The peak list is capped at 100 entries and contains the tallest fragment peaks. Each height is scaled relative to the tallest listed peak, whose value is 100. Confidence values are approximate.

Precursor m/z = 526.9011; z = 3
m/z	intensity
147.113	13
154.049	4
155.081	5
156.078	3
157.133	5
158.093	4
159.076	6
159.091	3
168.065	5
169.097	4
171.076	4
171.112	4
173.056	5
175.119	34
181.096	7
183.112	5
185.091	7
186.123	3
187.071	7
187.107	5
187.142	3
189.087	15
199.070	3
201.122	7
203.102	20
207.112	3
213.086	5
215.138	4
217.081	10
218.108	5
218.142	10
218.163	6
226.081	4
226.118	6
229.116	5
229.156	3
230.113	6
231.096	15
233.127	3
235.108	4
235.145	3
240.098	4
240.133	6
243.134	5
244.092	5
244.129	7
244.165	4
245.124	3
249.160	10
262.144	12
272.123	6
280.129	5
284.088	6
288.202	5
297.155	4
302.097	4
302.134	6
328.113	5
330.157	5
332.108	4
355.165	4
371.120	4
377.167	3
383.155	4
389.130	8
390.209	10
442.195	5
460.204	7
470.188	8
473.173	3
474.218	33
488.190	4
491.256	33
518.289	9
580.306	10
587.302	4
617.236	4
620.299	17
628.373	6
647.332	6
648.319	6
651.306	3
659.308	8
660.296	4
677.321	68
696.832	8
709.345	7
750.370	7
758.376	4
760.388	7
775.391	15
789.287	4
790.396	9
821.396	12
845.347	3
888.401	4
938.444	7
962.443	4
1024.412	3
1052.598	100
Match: SEDGVEGDLGETQSR (confidence 0.99)
Molecular formula: C61H99N19O30 | Mass error: +0.6 ppm | Share of listed intensity explained: 34% | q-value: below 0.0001 | Taxon: Homo sapiens | Order not fixed by the main ion series: S1-E2, G7-D8, Q13-S14
Ions assigned:
  158.09 y1-NH3
  175.12 y1
  189.09 a2
  199.07 b2-H2O
  217.08 b2
  245.12 y2-NH3
  272.12 internal DGV
  284.09 internal EDG-H2O
  302.10 internal EDG
  330.16 y6-H2O++
  332.11 b3
  371.12 b4-H2O
  389.13 b4
  390.21 y3
  460.20 a5
  470.19 b5-H2O
  488.19 b5
  491.26 y4
  617.24 b6
  620.30 y5
  659.31 y6-H2O
  660.30 y6-NH3
  677.32 y6
  789.29 b8
  790.40 y7
  888.40 y8-NH3
  962.44 y9

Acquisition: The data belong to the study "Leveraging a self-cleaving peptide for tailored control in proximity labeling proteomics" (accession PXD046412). Material from Homo sapiens was analysed. The study tests a T2A self-cleaving peptide and a non-cleavable mutant as matched controls for TurboID proximity labeling, so that the protein of interest is present in both experimental and control setups. It is applied to find interactors of the glucocorticoid receptor and the SARS-CoV-2 nucleocapsid and NSP7 proteins in doxycycline-inducible human cells. Sample conditions: material: cells; extract: streptavidin pull-down of biotinylated proteins. Digestion protease: trypsin. MS/MS acquired on Q Exactive HF. Note that fragments of known charge are reported as if singly charged.